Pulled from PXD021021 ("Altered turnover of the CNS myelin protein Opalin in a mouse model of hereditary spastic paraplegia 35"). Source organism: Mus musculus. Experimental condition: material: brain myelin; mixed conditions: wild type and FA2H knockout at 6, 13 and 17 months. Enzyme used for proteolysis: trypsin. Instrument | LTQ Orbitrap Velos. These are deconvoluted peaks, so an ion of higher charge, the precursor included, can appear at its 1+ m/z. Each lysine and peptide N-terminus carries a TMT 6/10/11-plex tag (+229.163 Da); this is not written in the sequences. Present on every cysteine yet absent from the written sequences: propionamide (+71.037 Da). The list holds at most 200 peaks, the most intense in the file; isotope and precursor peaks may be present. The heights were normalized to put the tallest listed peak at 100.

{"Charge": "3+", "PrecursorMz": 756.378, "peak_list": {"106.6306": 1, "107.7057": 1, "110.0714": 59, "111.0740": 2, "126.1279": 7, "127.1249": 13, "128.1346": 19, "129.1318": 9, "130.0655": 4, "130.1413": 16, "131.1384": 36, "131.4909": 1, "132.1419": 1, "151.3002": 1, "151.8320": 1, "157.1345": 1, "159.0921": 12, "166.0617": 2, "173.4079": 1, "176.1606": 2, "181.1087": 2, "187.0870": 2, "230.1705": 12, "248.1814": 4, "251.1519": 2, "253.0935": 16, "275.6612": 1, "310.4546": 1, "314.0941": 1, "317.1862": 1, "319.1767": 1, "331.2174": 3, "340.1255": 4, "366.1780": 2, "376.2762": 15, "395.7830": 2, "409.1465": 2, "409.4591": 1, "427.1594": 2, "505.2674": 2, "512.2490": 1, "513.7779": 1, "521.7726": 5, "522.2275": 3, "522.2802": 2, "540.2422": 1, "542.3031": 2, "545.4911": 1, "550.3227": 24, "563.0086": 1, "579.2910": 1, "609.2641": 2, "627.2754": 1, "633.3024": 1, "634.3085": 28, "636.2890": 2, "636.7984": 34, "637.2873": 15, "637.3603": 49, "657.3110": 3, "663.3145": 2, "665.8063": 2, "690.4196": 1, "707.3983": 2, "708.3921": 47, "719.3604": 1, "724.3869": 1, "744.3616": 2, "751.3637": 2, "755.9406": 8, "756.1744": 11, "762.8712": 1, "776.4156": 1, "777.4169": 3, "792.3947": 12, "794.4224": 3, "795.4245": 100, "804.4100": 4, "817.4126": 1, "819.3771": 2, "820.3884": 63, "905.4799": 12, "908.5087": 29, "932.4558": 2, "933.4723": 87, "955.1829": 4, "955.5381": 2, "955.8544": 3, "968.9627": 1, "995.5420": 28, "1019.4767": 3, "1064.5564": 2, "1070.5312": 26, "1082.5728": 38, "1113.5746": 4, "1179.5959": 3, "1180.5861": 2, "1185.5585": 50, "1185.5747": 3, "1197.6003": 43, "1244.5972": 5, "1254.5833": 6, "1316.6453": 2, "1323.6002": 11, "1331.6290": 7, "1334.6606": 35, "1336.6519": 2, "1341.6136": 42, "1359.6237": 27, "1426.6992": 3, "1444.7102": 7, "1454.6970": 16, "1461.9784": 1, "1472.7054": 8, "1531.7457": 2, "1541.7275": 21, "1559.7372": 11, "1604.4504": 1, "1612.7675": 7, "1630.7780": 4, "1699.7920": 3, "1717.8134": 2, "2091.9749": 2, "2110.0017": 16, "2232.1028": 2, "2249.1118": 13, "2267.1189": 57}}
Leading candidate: TCEWIHDSSLSASCK
Assignment confidence: almost certain
Molecular formula: C91[13C]8H157N23[15N]2O31S2
Calculated monoisotopic mass: 2266.1128 Da
Cleavages seen: 14 of 14
From protein: Prosaposin (Psap, Q61207)
Observed mass: 2266.112 Da
Peak identities: 376.2762 -> y1, 550.3227 -> y2, 637.3603 -> y3, 708.3921 -> y4, 795.4245 -> y5, 908.5087 -> y6, 995.5420 -> y7, 1082.5728 -> y8, 1197.6003 -> y9, 1334.6606 -> y10, 817.4126 -> y12++, 968.9627 -> y14++, 331.2174 -> b1, 505.2674 -> b2, 634.3085 -> b3, 820.3884 -> b4, 933.4723 -> b5, 1070.5312 -> b6, 1185.5585 -> b7, 636.7984 -> b8++, 1359.6237 -> b9, 1472.7054 -> b10, 1559.7372 -> b11, 1630.7780 -> b12, 1717.8134 -> b13, 777.4169 -> y5-H2O, 1064.5564 -> y8-H2O, 1179.5959 -> y9-H2O, 1316.6453 -> y10-H2O, 1254.5833 -> b8-H2O, 1341.6136 -> b9-H2O, 1454.6970 -> b10-H2O, 1541.7275 -> b11-H2O, 1612.7675 -> b12-H2O, 1699.7920 -> b13-H2O, 792.3947 -> a4, 905.4799 -> a5, 1331.6290 -> a9, 1444.7102 -> a10, 1531.7457 -> a11, 2267.1189 -> prec, 251.1519 -> IH internal, 253.0935 -> HD internal, 340.1255 -> HDS internal, 366.1780 -> IHD internal, 427.1594 -> HDSS internal, 110.0714 -> imm. H, 159.0921 -> imm. W, 230.1705 -> intact tag, 126.1279 -> reporter ion, 127.1249 -> reporter ion, 128.1346 -> reporter ion, 129.1318 -> reporter ion, 130.1413 -> reporter ion, 131.1384 -> reporter ion, 111.0740 -> imm. H 13C, 132.1419 -> reporter ion 13C